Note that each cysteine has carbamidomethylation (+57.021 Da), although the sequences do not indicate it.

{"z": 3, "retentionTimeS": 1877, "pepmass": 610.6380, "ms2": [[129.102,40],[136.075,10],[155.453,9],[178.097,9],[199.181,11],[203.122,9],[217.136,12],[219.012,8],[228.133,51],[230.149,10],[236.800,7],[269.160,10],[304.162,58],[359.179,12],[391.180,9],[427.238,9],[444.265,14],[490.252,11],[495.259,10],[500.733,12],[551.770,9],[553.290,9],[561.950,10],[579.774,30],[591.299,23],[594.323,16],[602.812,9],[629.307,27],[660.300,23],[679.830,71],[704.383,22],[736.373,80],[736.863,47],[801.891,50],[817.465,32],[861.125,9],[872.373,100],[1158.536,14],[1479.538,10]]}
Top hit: AGVMLTVGTKPDGSPDER
Certainty: near certain
Mods: none
Chemical formula: C76H128N22O28S
Calculated monoisotopic mass: 1828.8989 Da
Matched intensity: 59%
Backbone bonds with an ion: 9 of 17
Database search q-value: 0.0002
From protein: Transient receptor potential cation channel subfamily V member 2 (TRPV2, Q9Y5S1)
Position in protein: 684-701
Measured neutral mass: 1828.892 Da
Fragment annotation: b3 228.133; internal TK 230.149; y2 304.162; b4 359.179; y9++ 500.733; y11++ 579.774; y12++ 629.307; y6 660.300; y13++ 679.830; y14++ 736.373; y15++ 801.891; y8 872.373; y11 1158.536

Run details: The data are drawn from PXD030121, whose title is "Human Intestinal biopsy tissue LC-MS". The sample under study is from Homo sapiens. Sample details: material: colon biopsy tissue; clinical group: severe ulcerative colitis; treatment: none (no infliximab history). Enzymatic digestion was performed using trypsin. Acquisition: HCD on Orbitrap Exploris 480.